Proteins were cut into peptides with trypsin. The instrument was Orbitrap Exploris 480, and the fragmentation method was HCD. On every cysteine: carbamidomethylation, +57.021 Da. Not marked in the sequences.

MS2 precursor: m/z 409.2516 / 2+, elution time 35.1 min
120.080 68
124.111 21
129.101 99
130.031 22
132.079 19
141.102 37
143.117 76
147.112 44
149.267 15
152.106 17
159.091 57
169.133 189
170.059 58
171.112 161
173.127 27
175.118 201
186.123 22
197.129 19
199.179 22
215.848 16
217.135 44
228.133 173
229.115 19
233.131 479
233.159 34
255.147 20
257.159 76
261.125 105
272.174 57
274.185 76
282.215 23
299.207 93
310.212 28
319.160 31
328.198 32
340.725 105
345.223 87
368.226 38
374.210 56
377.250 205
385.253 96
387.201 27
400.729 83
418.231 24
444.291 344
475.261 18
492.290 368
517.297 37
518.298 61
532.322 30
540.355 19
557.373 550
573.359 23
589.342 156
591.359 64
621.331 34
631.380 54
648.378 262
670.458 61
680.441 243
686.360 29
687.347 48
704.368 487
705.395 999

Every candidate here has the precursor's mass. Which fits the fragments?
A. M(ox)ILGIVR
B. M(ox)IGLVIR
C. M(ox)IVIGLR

Answer: A

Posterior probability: 98%
Fragment matches: 175.118 (y_1), 197.129 (b_2-CH4SO), 233.131 (a_2), 257.159 (y_2-NH3), 261.125 (b_2), 274.185 (y_2), 310.212 (b_3-CH4SO), 374.210 (b_3), 377.250 (p-CH4SO²⁺), 444.291 (y_4), 557.373 (y_5), 670.458 (y_6)